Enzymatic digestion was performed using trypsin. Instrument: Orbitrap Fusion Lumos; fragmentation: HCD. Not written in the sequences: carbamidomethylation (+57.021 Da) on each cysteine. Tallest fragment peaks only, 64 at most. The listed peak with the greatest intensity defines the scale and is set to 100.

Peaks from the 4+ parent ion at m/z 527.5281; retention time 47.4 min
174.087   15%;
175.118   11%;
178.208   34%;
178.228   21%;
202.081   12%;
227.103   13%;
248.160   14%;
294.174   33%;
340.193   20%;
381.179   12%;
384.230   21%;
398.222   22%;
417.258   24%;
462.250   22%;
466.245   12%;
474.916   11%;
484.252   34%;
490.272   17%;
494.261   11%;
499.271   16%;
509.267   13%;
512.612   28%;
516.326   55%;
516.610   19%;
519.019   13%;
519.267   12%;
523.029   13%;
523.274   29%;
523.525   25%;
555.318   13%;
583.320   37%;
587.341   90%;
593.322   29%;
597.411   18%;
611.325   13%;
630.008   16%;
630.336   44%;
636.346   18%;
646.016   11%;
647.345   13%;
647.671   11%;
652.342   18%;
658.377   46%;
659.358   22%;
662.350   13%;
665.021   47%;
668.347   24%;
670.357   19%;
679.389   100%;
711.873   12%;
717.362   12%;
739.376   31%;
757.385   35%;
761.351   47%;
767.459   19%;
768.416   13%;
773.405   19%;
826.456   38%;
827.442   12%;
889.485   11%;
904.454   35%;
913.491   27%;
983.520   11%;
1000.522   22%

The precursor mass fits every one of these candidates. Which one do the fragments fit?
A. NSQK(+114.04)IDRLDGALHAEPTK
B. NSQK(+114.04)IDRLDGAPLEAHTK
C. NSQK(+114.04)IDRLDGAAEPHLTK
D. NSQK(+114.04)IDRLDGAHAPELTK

D - NSQK(+114.04)IDRLDGAHAPELTK. Looking at matched b and y ions, we get 11 for A, 11 for B, 11 for C and 14 for D.

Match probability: 99%
Ions assigned: {"248.160": "y2", "587.341": "y5", "294.174": "y5 2+", "658.377": "y6", "398.222": "y7 2+", "462.250": "y9 2+", "711.873": "y13 2+", "474.916": "y13 3+", "768.416": "y14 2+", "512.612": "y14 3+", "889.485": "y15 2+", "593.322": "y15 3+", "665.021": "y17 3+", "202.081": "b2", "174.087": "a2", "523.029": "parent-H2O 4+", "523.274": "parent-NH3 4+", "523.525": "parent-NH3 4+ M+1"}